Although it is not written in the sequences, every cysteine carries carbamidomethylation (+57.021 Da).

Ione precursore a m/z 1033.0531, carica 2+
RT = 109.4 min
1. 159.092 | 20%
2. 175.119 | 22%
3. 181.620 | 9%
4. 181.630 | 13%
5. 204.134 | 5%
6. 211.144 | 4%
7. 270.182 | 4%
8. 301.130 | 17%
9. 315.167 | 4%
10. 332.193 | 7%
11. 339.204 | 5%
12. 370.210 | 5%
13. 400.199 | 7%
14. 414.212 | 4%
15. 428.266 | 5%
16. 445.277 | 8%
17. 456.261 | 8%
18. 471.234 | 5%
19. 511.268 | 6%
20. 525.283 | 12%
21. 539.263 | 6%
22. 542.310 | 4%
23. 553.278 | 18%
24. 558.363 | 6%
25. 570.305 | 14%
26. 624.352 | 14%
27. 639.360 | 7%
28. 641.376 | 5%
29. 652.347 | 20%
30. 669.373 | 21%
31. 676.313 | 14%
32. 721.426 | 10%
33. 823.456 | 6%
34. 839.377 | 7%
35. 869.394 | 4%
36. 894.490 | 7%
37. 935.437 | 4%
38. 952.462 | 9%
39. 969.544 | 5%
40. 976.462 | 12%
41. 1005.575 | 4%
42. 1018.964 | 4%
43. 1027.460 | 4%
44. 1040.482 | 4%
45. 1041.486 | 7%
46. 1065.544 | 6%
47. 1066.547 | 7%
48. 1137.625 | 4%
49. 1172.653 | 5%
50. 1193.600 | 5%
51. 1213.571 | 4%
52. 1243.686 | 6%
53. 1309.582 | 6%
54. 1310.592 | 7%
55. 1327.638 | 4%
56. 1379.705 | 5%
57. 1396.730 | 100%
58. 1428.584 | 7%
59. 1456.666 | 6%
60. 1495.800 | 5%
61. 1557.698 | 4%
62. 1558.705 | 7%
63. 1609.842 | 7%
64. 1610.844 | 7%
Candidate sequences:
* VGIWNVPYMANVYLIQGK, near certain, 99%
Mods: none; Theoretical neutral mass: 2064.0867 Da; Share of listed intensity explained: 57%; Precursor neutral mass: 2064.092 Da; Residues the ladder does not order: V1-I3, P7-M9, A10-V12, G17-K18
Peak annotations: 1396.730 y12; 669.373 b6; 159.092 immonium W; 652.347 b6-NH3; 553.278 b5-NH3; 301.130 internal-WN; 570.305 b5; 676.313 internal-PYMANV; 721.426 y6; 456.261 b4; 445.277 y4; 400.199 internal-WNV; 1610.844 y14 iso1; 332.193 y3; 1609.842 y14; 558.363 y5; 1379.705 y12-NH3; 641.376 a6; 471.234 internal-GIWN; 1495.800 y13; 204.134 y2; 428.266 a4; 315.167 y3-NH3; 542.310 a5; 270.182 b3; 1005.575 y9; 414.212 internal-IWN

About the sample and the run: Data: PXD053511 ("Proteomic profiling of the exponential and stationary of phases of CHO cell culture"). Origin (species): Cricetulus griseus. Conditions of this sample: strain: CHO-K1GS (non-antibody producing); material: cell pellet; medium: CD FortiCHO with 4 mM L-glutamine; treatment: cycloheximide before harvest; dose: 100 µg/ml for 5 min; time: 96 h (exponential phase). Protease for the digest: trypsin. Instrument used: Orbitrap Eclipse. Fragmentation used: HCD.